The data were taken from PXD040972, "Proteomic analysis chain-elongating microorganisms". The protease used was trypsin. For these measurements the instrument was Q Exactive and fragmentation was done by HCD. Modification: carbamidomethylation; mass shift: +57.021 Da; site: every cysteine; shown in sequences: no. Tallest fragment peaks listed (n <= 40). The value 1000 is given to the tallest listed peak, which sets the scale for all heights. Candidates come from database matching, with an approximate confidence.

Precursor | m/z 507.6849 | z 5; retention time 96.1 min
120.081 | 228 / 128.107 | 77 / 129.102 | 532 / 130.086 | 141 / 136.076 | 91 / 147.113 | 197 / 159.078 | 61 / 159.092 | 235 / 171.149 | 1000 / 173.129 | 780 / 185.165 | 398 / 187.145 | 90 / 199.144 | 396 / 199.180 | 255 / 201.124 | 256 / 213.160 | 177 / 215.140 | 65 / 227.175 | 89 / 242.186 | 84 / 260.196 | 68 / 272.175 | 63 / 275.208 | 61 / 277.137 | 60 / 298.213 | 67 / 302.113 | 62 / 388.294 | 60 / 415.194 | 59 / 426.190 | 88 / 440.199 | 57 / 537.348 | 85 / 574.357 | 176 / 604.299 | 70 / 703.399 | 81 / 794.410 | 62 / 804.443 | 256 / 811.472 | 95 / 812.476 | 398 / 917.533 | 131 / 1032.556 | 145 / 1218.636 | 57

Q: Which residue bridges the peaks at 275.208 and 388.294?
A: The spacing of 113.086 matches leucine or isoleucine (L/I), whose residue mass is 113.084.

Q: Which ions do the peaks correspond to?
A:
  129.102 y1-H2O
  130.086 y1-NH3
  147.113 y1
  159.092 imm(W)
  171.149 a2
  185.165 internal VL-CO
  187.145 internal IT-CO
  199.144 b2
  199.180 internal LL-CO
  213.160 internal VL
  215.140 internal IT
  227.175 internal LL
  242.186 internal KL
  275.208 y2
  298.213 b3
  302.113 internal WD
  388.294 y3
  415.194 internal LWD
  574.357 y5
  703.399 y6
  804.443 y7
  917.533 y8
  1032.556 y9
  1218.636 y10

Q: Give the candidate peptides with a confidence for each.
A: VVVLLGQNHDKLWDITEGELKK
Estimated probability: 99%

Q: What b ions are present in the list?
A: b2 and b3.

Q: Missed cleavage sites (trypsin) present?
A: n = 2; after K11 and K21.

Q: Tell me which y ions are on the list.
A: y1, y2, y3, y5, y6, y7, y8, y9 and y10.